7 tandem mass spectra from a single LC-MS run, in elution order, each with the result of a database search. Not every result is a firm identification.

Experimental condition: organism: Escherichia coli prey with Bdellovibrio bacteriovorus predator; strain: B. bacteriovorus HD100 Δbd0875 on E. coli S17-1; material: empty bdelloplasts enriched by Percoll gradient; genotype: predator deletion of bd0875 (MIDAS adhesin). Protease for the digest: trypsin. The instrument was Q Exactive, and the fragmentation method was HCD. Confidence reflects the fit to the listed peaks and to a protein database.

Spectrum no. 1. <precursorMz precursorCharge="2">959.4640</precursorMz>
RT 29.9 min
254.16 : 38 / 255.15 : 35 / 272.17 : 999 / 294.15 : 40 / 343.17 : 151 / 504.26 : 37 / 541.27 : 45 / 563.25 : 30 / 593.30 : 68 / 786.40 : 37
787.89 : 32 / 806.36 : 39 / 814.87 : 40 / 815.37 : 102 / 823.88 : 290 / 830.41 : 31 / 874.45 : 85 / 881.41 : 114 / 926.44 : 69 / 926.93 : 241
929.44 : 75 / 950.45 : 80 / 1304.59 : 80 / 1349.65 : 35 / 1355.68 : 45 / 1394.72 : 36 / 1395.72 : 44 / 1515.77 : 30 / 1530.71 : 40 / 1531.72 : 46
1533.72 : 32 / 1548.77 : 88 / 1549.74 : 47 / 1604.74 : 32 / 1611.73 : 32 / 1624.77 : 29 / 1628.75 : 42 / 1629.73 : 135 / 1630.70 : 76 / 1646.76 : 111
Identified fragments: 272.17 y2, 541.27 y5, 881.41 y16^2+, 343.17 b3, 1531.72 b14, 1646.76 b15, 823.88 b15^2+, 254.16 y2-H2O, 255.15 y2-NH3, 1628.75 b15-H2O, 1629.73 b15-NH3, 814.87 b15-H2O^2+, 815.37 b15-NH3^2+, 950.45 p-H2O^2+
Putative peptide: RADQIQWSAGIEPGDPR + a sodium ion in place of a proton (+21.982 Da) (site open), probability 0.40

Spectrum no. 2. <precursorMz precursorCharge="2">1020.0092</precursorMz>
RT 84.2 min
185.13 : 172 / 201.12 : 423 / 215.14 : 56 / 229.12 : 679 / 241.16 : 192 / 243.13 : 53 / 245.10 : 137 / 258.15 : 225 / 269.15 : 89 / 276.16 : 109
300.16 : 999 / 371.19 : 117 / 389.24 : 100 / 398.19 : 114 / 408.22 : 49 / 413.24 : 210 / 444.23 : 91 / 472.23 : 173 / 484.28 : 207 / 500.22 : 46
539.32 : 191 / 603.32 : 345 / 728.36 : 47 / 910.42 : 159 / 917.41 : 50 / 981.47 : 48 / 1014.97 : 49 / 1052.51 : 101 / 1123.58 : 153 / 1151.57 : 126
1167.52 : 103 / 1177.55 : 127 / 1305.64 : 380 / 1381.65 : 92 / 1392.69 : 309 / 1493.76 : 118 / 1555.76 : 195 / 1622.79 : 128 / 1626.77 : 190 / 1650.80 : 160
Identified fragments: 276.16 y2, 389.24 y3, 910.42 y7, 981.47 y8, 1052.51 y9, 1151.57 y10, 1305.64 y12, 1392.69 y13, 1555.76 y14, 1626.77 y15, 229.12 b2, 300.16 b3, 413.24 b4, 484.28 b5, 1650.80 b16, 258.15 y2-H2O, 201.12 a2, 1622.79 a16, 185.13 internal-LA, 215.14 internal-IE-CO, 243.13 internal-IE
Putative peptide: DLALAYSPGVAAPC[Carbamidomethyl]LEIEK and a sodium ion in place of a proton (+21.982 Da), position not fixed by the fragments, probability 0.90

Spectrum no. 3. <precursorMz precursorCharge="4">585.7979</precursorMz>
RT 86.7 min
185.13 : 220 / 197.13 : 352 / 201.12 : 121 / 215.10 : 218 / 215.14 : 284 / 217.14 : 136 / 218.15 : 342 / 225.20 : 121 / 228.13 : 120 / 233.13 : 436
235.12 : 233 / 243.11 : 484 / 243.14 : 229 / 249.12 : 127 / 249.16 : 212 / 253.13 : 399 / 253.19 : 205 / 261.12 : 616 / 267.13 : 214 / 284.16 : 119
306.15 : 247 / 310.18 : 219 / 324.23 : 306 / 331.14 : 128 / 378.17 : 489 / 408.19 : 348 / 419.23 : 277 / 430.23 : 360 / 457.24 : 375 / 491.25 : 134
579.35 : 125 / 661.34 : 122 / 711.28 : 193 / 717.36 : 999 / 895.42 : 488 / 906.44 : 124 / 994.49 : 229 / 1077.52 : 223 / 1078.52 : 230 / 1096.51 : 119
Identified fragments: 310.18 y2, 457.24 y3, 717.36 y5, 185.13 b2, 895.42 b8, 994.49 b9, 1077.52 b10-H2O, 408.19 internal-PYF, 1078.52 b10-H2O 13C
Putative peptide: AIDDHTLEVTLSEPVPYFYK picked at isotope +3, probability 0.90
Monoisotopic mass: 2336.1576 Da
Explained intensity: 30%
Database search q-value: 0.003

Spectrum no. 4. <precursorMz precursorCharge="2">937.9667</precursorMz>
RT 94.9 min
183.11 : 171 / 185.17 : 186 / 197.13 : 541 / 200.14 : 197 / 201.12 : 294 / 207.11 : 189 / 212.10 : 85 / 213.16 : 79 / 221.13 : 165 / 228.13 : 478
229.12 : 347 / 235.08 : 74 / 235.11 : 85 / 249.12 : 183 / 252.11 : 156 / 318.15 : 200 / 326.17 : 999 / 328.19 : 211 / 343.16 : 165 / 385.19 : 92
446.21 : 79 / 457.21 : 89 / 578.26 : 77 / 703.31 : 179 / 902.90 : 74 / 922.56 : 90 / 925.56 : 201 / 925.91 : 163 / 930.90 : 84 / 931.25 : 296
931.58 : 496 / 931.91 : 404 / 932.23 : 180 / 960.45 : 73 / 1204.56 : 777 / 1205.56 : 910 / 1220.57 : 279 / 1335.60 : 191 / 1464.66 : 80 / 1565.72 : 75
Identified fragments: 703.31 y5, 960.45 y8, 1204.56 y10, 1335.60 y11, 1464.66 y12, 213.16 b2, 185.17 a2, 1205.56 y10 13C
Putative peptide: VLPVEMPFSAVYYSDR picked at isotope +2, probability 0.90
Monoisotopic mass: 1871.9128 Da
Explained intensity: 26%
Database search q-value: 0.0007

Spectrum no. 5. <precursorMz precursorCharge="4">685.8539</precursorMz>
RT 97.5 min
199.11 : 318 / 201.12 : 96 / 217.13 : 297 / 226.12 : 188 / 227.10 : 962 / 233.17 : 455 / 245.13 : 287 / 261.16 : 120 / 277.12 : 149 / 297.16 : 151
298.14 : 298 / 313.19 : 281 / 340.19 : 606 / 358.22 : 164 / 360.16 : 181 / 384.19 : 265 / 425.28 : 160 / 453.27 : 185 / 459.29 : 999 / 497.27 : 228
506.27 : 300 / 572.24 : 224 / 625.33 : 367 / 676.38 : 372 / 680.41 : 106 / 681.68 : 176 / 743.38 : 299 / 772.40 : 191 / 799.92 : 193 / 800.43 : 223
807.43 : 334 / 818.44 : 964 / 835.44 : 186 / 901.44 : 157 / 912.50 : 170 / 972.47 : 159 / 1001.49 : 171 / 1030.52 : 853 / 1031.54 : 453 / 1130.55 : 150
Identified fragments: 459.29 y4, 818.44 y7, 1030.52 y9, 384.19 b5, 497.27 b6, 625.33 b7, 772.40 b8, 901.44 b9, 972.47 b10, 800.43 y7-H2O, 226.12 internal-PAG, 297.16 internal-PAGA, 298.14 internal-APE, 313.19 internal-AIQ, 340.19 internal-PEI, 360.16 internal-DPF, 453.27 internal-PEII, 572.24 internal-PDPFD
Putative peptide: SPAGAIQFEAVDAPEIIPDPFDPSKK picked at isotope +1, probability 0.90
Monoisotopic mass: 2738.3803 Da
Explained intensity: 52%
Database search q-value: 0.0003

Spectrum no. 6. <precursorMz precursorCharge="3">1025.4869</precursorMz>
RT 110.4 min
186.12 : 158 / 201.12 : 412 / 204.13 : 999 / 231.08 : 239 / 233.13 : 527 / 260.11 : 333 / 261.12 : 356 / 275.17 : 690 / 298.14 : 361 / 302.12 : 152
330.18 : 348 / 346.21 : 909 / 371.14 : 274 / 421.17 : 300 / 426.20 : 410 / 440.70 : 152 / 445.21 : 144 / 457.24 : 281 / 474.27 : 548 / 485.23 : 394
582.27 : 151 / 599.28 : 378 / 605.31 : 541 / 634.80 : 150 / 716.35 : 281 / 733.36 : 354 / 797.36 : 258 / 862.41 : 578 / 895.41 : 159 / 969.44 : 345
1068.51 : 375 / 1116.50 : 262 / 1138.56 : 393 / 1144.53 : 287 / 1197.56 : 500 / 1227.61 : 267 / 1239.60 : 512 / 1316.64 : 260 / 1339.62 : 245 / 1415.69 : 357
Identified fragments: 204.13 y2, 275.17 y3, 346.21 y4, 474.27 y5, 605.31 y6, 733.36 y7, 862.41 y8, 1138.56 y10, 1239.60 y11, 201.12 b2, 1144.53 b10, 1316.64 b12, 1415.69 b13, 186.12 y2-H2O, 457.24 y5-NH3, 716.35 y7-NH3, 330.18 b3-H2O, 260.11 internal-QM, 298.14 internal-PAE, 421.17 internal-YEQ, 445.21 internal-FPAE, 582.27 internal-PAEFH
Putative peptide: ISFPAEFHSQTAVEAAM[Oxidation]TLYEQMQAAGK picked at isotope +2, probability 0.90
Monoisotopic mass: 3071.4369 Da
Explained intensity: 63%
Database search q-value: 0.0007

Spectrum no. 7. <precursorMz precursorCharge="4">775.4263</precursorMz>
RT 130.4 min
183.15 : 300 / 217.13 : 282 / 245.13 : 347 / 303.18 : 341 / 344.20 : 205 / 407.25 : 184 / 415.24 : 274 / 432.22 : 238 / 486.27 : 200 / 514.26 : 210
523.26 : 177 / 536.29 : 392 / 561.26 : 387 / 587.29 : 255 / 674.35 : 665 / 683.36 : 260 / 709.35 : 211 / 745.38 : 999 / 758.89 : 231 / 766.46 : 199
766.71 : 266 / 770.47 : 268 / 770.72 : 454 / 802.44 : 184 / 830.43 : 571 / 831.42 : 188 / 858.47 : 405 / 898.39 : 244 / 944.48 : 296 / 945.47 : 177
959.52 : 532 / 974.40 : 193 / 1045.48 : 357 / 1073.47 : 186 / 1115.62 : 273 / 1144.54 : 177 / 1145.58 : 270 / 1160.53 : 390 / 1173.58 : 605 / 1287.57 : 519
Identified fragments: 303.18 y2, 432.22 y3, 561.26 y4, 674.35 y5, 745.38 y6, 858.47 y7, 959.52 y8, 1115.62 y10, 407.25 b3, 536.29 b4, 683.36 b5, 830.43 b6, 944.48 b7, 523.26 b8^2+, 1173.58 b9, 587.29 b9^2+, 709.35 b11^2+, 758.89 b12^2+, 514.26 b8-H2O^2+, 802.44 a6, 1145.58 a9, 217.13 internal-PF-CO, 245.13 internal-PF, 344.20 internal-PFV, 415.24 internal-PFVA, 486.27 internal-PFVAA
Putative peptide: RHLEFFNTQPFVAAPILGVTLALEEQR picked at isotope +2, probability 0.99
Monoisotopic mass: 3095.6556 Da
Explained intensity: 70%
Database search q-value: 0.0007